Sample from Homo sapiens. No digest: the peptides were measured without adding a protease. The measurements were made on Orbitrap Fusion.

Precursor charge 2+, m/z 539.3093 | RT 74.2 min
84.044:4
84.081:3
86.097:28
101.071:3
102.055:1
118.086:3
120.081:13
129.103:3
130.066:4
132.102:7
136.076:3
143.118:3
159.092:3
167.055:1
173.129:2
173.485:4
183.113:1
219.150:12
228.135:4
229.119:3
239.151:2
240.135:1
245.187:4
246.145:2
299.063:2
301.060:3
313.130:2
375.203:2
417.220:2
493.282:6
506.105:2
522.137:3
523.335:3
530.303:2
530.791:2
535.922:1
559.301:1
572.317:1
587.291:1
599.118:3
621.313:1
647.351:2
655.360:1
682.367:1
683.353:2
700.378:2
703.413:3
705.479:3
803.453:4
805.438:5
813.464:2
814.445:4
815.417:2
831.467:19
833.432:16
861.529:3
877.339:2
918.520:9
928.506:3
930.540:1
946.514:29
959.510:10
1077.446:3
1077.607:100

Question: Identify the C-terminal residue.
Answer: Leucine or isoleucine, symbol L/I.

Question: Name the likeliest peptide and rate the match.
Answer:
1) FVQKGSWLL (99%)

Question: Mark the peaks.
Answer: 132.102 [y1], 245.187 [y2], 703.413 [y6], 831.467 [y7], 930.540 [y8], 375.203 [b3], 647.351 [b6], 833.432 [b7], 417.220 [b7²⁺], 946.514 [b8], 813.464 [y7-H2O], 814.445 [y7-NH3], 815.417 [b7-H2O], 928.506 [b8-H2O], 219.150 [a2], 805.438 [a7], 918.520 [a8], 530.303 [precursor-H2O²⁺], 530.791 [precursor-NH3²⁺], 1077.607 [precursor], 228.135 [VQ internal], 84.044 [imm(Q-NH3)], 84.081 [imm(K-NH3)], 86.097 [imm(L/I)], 101.071 [imm(Q)], 120.081 [imm(F)], 159.092 [imm(W)]